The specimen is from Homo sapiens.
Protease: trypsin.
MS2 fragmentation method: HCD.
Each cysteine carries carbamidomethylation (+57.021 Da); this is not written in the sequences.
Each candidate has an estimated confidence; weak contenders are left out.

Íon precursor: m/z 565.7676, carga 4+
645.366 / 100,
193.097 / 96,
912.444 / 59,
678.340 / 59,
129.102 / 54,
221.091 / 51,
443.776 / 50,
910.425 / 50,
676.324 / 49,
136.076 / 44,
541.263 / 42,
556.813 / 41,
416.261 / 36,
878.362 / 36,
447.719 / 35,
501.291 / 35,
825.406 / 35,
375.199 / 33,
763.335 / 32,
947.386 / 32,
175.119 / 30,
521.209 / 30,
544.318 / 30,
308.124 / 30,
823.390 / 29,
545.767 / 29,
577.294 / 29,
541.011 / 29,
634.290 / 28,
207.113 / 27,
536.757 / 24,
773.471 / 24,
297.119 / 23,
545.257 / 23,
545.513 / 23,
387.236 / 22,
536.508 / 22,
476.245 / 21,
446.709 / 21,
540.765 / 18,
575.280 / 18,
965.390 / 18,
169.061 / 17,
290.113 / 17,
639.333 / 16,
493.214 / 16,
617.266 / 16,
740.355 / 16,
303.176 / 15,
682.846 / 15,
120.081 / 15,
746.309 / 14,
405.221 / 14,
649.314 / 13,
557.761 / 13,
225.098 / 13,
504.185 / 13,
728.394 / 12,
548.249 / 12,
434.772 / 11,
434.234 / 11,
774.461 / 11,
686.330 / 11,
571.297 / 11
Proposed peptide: EGQSHLEDSM(ox)EDLKTQLQR (99%)
Mods: oxidation on M10
Elemental formula: C91H150N28O37S
Calculated monoisotopic mass: 2259.0437 Da
Mass error: -1.1 ppm
Matched intensity: 35%
Backbone bonds with an ion: 12 of 18
From protein: Transmembrane and coiled-coil domains protein 2 (TMCC2, O75069)
Position in protein: 528-546
Interpreted peaks:
645.366 / 100 <y5+>,
193.097 / 96 <?>,
912.444 / 59 <?>,
678.340 / 59 <?>,
129.102 / 54 <?>,
221.091 / 51 <?>,
443.776 / 50 <y7++>,
910.425 / 50 <?>,
676.324 / 49 <?>,
136.076 / 44 <?>,
541.263 / 42 <?>,
556.813 / 41 <y9-H2O++>,
416.261 / 36 <y3+>,
878.362 / 36 <b8-H2O+>,
447.719 / 35 <?>,
501.291 / 35 <y8++>,
825.406 / 35 <?>,
375.199 / 33 <?>,
763.335 / 32 <b7-H2O+>,
947.386 / 32 <?>,
175.119 / 30 <y1+>,
521.209 / 30 <b5-H2O+>,
544.318 / 30 <y4+>,
308.124 / 30 <?>,
823.390 / 29 <?>,
545.767 / 29 <?>,
577.294 / 29 <?>,
541.011 / 29 <?>,
634.290 / 28 <b6-H2O+>,
207.113 / 27 <?>,
536.757 / 24 <?>,
773.471 / 24 <y6+>,
297.119 / 23 <b3-H2O+>,
545.257 / 23 <?>,
545.513 / 23 <?>,
387.236 / 22 <y6++>,
536.508 / 22 <?>,
476.245 / 21 <?>,
446.709 / 21 <?>,
540.765 / 18 <?>,
575.280 / 18 <?>,
965.390 / 18 <b9-H2O+>,
169.061 / 17 <b2-H2O+>,
290.113 / 17 <?>,
639.333 / 16 <y10++>,
493.214 / 16 <?>,
617.266 / 16 <?>,
740.355 / 16 <y12++>,
303.176 / 15 <y2+>,
682.846 / 15 <y11++>,
120.081 / 15 <?>,
746.309 / 14 <?>,
405.221 / 14 <?>,
649.314 / 13 <y16+++>,
557.761 / 13 <?>,
225.098 / 13 <?>,
504.185 / 13 <?>,
728.394 / 12 <?>,
548.249 / 12 <?>,
434.772 / 11 <y7-H2O++>,
434.234 / 11 <?>,
774.461 / 11 <?>,
686.330 / 11 <?>,
571.297 / 11 <?>